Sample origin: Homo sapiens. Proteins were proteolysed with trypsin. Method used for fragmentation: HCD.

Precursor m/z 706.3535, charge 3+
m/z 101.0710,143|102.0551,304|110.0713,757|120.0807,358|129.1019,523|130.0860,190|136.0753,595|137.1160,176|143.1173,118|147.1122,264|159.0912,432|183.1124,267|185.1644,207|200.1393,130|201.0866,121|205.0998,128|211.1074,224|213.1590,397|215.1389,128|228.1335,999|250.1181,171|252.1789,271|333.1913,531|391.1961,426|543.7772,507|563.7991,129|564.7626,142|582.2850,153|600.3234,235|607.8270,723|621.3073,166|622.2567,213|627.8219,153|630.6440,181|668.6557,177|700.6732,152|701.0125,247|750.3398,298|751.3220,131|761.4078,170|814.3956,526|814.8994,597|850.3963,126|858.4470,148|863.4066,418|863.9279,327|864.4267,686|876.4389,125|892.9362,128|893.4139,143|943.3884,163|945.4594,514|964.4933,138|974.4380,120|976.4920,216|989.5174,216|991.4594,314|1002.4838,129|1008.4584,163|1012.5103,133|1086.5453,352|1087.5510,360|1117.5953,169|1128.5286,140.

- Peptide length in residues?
  16 residues in total.

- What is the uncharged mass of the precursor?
  With 1.00728 as the proton mass, (m/z − 1.00728) × 3 = 2116.039 Da.

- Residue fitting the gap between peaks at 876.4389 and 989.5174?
  Subtraction gives 113.0785, which matches the residue mass of leucine or isoleucine (L/I) (113.0841).

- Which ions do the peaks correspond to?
  147.1122: y1 | 333.1913: y2 | 622.2567: y4 | 863.4066: y6 | 991.4594: y7 | 1128.5286: y8 | 564.7626: y8^2 | 621.3073: y9^2 | 750.3398: y11^2 | 814.3956: y12^2 | 863.9279: y13^2 | 945.4594: y14^2 | 630.6440: y14^3 | 1002.4838: y15^2 | 668.6557: y15^3 | 228.1335: b2 | 391.1961: b3 | 876.4389: b7 | 989.5174: b8 | 563.7991: b9^2 | 627.8219: b10^2 | 892.9362: b14^2 | 129.1019: y1-H2O | 130.0860: y1-NH3 | 974.4380: y7-NH3 | 211.1074: b2-NH3 | 200.1393: a2 | 700.6732: precursor-NH3^3 | 101.0710: immonium Q | 102.0551: immonium E | 110.0713: immonium H | 136.0753: immonium Y | 159.0912: immonium W | 701.0125: precursor-NH3^3 M+1 | 814.8994: y12^2 M+1

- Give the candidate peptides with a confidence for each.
  - LNYVKEELHQLQC[Carbamidomethyl]EWK	very strong